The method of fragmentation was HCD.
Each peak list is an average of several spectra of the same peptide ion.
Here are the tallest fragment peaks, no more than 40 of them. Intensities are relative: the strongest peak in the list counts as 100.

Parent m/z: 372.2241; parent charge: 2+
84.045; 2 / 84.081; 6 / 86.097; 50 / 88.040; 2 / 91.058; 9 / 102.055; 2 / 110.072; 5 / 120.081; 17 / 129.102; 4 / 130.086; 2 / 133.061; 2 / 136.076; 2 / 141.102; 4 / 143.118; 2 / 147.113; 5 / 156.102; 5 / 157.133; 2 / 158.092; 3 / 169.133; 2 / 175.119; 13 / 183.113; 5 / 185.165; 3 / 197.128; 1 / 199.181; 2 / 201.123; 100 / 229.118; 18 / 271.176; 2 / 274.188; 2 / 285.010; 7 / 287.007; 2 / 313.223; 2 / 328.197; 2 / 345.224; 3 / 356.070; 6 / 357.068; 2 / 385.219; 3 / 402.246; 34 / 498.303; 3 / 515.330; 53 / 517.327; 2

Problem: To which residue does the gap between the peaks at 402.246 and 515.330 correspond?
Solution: The gap comes to 113.084. The residue that fits is leucine or isoleucine (L/I), residue mass 113.084.

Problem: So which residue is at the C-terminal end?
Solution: Arginine, symbol R.

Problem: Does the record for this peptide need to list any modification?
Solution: No, none.

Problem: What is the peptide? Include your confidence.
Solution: DILGGLR
Confidence: confident, 98%

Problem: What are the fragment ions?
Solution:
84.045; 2 [unassigned] / 84.081; 6 [unassigned] / 86.097; 50 [imm(L/I)] / 88.040; 2 [a1] / 91.058; 9 [unassigned] / 102.055; 2 [unassigned] / 110.072; 5 [unassigned] / 120.081; 17 [unassigned] / 129.102; 4 [unassigned] / 130.086; 2 [unassigned] / 133.061; 2 [unassigned] / 136.076; 2 [unassigned] / 141.102; 4 [unassigned] / 143.118; 2 [unassigned] / 147.113; 5 [unassigned] / 156.102; 5 [unassigned] / 157.133; 2 [unassigned] / 158.092; 3 [y1-17] / 169.133; 2 [unassigned] / 175.119; 13 [y1] / 183.113; 5 [unassigned] / 185.165; 3 [unassigned] / 197.128; 1 [unassigned] / 199.181; 2 [unassigned] / 201.123; 100 [a2] / 229.118; 18 [b2] / 271.176; 2 [y2-17] / 274.188; 2 [unassigned] / 285.010; 7 [unassigned] / 287.007; 2 [unassigned] / 313.223; 2 [unassigned] / 328.197; 2 [y3-17] / 345.224; 3 [y3] / 356.070; 6 [unassigned] / 357.068; 2 [unassigned] / 385.219; 3 [y4-17] / 402.246; 34 [y4] / 498.303; 3 [y5-17] / 515.330; 53 [y5] / 517.327; 2 [unassigned]

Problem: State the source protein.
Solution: GMP reductase (guaC, P60560), residues 307 to 313.

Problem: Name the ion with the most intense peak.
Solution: Peak m/z 201.123 -> a2: the first 2 residues (DI), charge 1+, minus CO.

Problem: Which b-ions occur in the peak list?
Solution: b2.

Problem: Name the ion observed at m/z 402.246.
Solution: mz=402.246; ion=y4; description=the last 4 residues (GGLR), charge 1+